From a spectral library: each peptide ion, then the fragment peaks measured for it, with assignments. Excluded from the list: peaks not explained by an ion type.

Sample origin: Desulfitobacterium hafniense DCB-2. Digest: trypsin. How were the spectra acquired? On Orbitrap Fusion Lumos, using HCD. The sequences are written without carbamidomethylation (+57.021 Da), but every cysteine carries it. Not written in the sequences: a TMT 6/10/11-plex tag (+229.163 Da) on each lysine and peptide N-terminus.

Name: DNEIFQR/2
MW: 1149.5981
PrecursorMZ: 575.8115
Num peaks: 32
101.072 3 Q immonium
112.088 3 R-NH3 immonium
120.082 27 F immonium
158.094 7 y1-NH3
175.121 41 y1
226.084 2 int(NE-H2O)
230.172 12 tag ion
244.095 6 int(NE)
276.137 9 int(FQ)
286.154 12 y2-NH3
303.180 5 y2
345.201 16 b1
357.180 4 int(NEI)
431.250 5 a2
433.224 9 y3-NH3
450.250 8 y3
459.245 18 b2
546.308 2 y4-NH3
560.293 28 a3
563.335 18 y4
566.807 3 parent-H2O^2+
567.299 6 parent-NH3^2+
588.288 100 b3
673.378 16 a4
692.379 5 y5
701.373 55 b4
789.396 6 y6-NH3
806.422 41 y6
820.448 9 a5
848.443 23 b5
948.507 3 a6
976.503 4 b6
Match confidence: 0.99

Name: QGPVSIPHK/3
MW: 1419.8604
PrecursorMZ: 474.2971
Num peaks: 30
110.072 14 H immonium
155.083 2 int(GP)
207.126 8 int(PH-CO)
230.172 48 tag ion
235.121 22 int(PH)
257.173 79 y2^2+
266.152 2 int(PVS-H2O)
284.163 2 int(PVS)
305.700 21 y3^2+
330.236 11 a1
358.232 33 b1
359.252 2 y1-NH3
376.279 100 y1
387.259 3 a2
398.227 2 b2-NH3
415.254 95 b2
495.328 3 y2-H2O
512.307 7 b3
513.339 63 y2
523.323 7 y8-H2O^2+
583.381 37 a4
592.381 1 y3-H2O
610.392 68 y3
611.377 50 b4
670.414 33 a5
680.398 47 b5-H2O
698.409 78 b5
783.498 10 a6
793.483 3 b6-H2O
811.494 6 b6
Match confidence: 0.99

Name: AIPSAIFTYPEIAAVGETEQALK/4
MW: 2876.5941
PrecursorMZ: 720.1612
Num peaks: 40
120.082 47 F immonium
136.077 37 Y immonium
187.073 5 int(GE)
199.109 13 int(PE-CO)
227.104 43 int(PE)
230.172 27 tag ion
231.115 14 int(FT-H2O)
249.125 5 int(FT)
256.131 4 int(PSA)
301.210 16 b1
340.190 28 int(PEI)
376.279 63 y1
386.300 6 a2
411.227 14 int(PEIA)
414.295 48 b2
482.265 15 int(PEIAA)
489.364 52 y2
560.402 39 y3
580.371 10 b4-H2O
581.334 7 int(PEIAAV)
598.381 17 b4
641.423 14 a5
651.409 6 b5-H2O
669.419 100 b5
671.434 9 y4-NH3
688.461 21 y4
754.508 7 a6
782.504 70 b6
817.505 8 y5
918.555 11 y6
929.573 15 b7
1012.610 24 b8-H2O
1030.621 12 b8
1047.598 5 y7
1086.607 5 y8-H2O
1104.618 29 y8
1193.686 9 b9
1203.684 9 y9
1274.723 8 y10
1345.760 6 y11
Match confidence: 0.99

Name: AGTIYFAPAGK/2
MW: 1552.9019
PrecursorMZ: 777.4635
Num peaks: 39
120.081 3 F immonium
136.076 5 Y immonium
141.103 2 int(AP-CO)
169.098 2 int(AP)
230.172 64 tag ion
249.161 2 int(IY-CO)
273.214 15 a1
277.156 2 int(IY)
283.146 4 int(YF-CO)
301.209 16 b1
311.141 3 int(YF)
330.236 3 a2
358.231 16 b2
376.278 12 y1
415.289 2 y2-H2O
431.285 24 a3
433.300 25 y2
441.269 7 b3-H2O
459.280 66 b3
504.338 9 y3
544.370 26 a4
554.354 7 b4-H2O
572.365 51 b4
583.381 3 y4-H2O
601.391 100 y4
672.429 36 y5
707.434 20 a5
717.418 2 b5-H2O
735.429 63 b5
768.459 2 parent-H2O^2+
819.498 19 y6
854.503 21 a6
882.498 49 b6
925.541 6 a7
953.536 30 b7
982.563 19 y7
1095.648 5 y8
1121.627 3 b9
1253.717 3 y10
Match confidence: 0.99